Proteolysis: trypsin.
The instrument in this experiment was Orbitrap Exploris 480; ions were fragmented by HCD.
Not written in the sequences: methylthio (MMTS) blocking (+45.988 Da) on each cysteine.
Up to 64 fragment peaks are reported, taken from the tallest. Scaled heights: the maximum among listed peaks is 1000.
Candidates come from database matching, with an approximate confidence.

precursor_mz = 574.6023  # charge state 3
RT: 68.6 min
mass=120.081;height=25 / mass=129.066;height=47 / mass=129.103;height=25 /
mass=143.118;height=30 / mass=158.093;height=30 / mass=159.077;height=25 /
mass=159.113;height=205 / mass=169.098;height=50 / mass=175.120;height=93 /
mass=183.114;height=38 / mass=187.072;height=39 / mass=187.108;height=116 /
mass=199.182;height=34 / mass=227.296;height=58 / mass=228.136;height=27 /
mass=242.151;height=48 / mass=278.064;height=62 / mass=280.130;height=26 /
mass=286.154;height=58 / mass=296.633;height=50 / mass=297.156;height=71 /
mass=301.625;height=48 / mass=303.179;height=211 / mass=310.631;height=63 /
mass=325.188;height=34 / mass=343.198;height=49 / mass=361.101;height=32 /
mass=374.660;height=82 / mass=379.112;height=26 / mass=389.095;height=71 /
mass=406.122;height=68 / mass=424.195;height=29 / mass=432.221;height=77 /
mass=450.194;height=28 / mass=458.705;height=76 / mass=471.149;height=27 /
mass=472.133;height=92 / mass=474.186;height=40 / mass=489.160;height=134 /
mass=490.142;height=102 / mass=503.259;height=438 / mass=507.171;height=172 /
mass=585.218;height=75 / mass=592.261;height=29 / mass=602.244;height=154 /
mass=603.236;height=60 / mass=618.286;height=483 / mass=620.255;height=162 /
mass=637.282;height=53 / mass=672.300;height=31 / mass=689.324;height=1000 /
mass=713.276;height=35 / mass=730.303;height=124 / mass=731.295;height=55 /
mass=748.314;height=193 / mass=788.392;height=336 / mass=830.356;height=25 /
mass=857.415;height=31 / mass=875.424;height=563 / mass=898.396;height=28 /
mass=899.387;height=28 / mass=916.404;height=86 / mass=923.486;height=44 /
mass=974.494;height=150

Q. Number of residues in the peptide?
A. The peptide has 15 residues.

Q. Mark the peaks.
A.
689.324 → y6
875.424 → y8
618.286 → y5
503.259 → y4
788.392 → y7
303.179 → y2
159.113 → int VS-CO
748.314 → b6
507.171 → b4
620.255 → b5
602.244 → b5-H2O
974.494 → y9
489.160 → b4-H2O
730.303 → b6-H2O
187.108 → int VS
490.142 → b4-NH3
175.120 → y1
916.404 → b8-H2O
432.221 → y3
389.095 → b3-NH3
406.122 → b3
278.064 → b2
286.154 → y2-NH3
731.295 → b6-NH3
169.098 → int VS-H2O
343.198 → int QTL
242.151 → int LQ
187.072 → int AD
325.188 → int QTL-H2O
361.101 → int CQT-H2O
857.415 → y8-H2O
672.300 → y6-NH3
158.093 → y1-NH3
592.261 → a5
228.136 → int QV
379.112 → int CQT
159.077 → int AD-CO
830.356 → b7-NH3

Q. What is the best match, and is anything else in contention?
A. QCQTLQVSVADAEQR
Certainty: very strong

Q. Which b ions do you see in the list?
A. b2, b3, b4, b5 and b6.

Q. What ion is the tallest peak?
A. The m/z 689.324 peak is y6, meaning the last 6 residues (ADAEQR), charge 1+.